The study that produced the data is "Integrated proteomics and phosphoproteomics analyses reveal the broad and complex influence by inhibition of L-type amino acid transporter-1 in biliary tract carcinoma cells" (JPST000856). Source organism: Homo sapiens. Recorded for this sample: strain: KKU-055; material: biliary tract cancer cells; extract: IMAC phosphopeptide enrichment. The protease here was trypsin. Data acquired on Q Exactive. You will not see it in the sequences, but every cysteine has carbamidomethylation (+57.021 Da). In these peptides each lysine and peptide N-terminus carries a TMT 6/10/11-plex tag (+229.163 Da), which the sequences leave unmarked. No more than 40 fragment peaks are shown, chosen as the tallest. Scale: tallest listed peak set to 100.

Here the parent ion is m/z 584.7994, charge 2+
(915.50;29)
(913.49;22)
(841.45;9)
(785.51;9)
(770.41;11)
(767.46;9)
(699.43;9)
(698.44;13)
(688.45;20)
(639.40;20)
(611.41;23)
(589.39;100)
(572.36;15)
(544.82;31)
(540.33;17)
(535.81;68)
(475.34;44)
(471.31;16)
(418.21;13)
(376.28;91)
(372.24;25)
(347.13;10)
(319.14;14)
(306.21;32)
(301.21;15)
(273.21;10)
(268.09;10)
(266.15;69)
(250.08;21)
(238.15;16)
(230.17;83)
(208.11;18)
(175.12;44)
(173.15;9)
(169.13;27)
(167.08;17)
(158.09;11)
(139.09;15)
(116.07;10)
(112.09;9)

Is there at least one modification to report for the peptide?
Yep: phosphorylation on S4.

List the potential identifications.
1) AAVS[Phospho]VQER, very high

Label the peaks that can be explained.
112.09: imm R-NH3, 158.09: y1-NH3, 175.12: y1, 230.17: tag ion, 266.15: y4^2+, 273.21: a1, 301.21: b1, 372.24: b2, 471.31: b3, 535.81: p-H3PO4^2+, 540.33: b4-H3PO4, 639.40: b5-H3PO4, 767.46: b6-H3PO4, 770.41: y7-H3PO4

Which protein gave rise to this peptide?
Proline and serine-rich protein 2 (PROSER2, Q86WR7), residues 274 to 281.

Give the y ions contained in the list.
y1 and y4.